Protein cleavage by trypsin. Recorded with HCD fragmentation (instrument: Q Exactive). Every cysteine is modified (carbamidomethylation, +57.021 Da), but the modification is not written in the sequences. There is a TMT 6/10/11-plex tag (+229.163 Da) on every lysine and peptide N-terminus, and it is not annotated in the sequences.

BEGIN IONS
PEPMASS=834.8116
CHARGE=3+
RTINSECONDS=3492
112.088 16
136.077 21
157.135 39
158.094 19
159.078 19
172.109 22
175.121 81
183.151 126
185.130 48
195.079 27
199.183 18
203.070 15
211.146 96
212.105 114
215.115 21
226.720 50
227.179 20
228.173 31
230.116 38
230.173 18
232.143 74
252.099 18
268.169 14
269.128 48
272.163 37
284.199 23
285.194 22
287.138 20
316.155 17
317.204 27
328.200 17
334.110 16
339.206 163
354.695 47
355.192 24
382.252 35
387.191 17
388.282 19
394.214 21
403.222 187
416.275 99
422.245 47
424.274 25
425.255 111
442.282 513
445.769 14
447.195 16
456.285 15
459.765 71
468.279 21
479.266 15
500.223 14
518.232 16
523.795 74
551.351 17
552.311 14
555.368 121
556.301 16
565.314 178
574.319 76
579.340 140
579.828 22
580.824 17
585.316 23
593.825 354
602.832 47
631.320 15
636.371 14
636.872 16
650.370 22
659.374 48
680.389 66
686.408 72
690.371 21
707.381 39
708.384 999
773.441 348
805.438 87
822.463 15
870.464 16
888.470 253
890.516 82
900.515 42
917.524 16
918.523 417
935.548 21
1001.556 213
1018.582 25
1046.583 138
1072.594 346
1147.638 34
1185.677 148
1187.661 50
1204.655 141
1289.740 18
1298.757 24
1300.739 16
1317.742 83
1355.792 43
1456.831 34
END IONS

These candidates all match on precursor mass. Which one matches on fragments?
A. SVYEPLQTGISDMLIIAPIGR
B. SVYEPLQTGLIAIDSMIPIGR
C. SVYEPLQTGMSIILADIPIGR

B fits best.

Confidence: very high
Ions assigned:
Imm-R-NH3: 112.088
Imm-Y: 136.077
IA-CO internal: 157.135
y1-NH3: 158.094
TG internal: 159.078
y1: 175.121
PL-CO internal: 183.151
IA internal: 185.130
LI-CO internal: 199.183
DS internal: 203.070
PL internal: 211.146
QT-H2O internal: 212.105
y2-NH3: 215.115
LI internal: 227.179
QT internal: 230.116
cleaved tag: 230.173
y2: 232.143
PIG internal: 268.169
QTG-H2O internal: 269.128
TGL internal: 272.163
GLI internal: 284.199
QTG internal: 287.138
IDS internal: 316.155
b1: 317.204
y3-NH3: 328.200
DSM internal: 334.110
PLQ internal: 339.206
AIDS internal: 387.191
a2: 388.282
b2: 416.275
y4-H2O: 424.274
y4-NH3: 425.255
y4: 442.282
IDSM internal: 447.195
y5: 555.368
b3: 579.340
a4: 680.389
y6: 686.408
b4-H2O: 690.371
b4: 708.384
y7: 773.441
b5: 805.438
y8-H2O: 870.464
y8: 888.470
a6: 890.516
b6-H2O: 900.515
b6: 918.523
y9: 1001.556
a7: 1018.582
b7: 1046.583
y10: 1072.594
b8: 1147.638
y11: 1185.677
b9: 1204.655
a10: 1289.740
y12: 1298.757
b10: 1317.742
y13: 1355.792
y14: 1456.831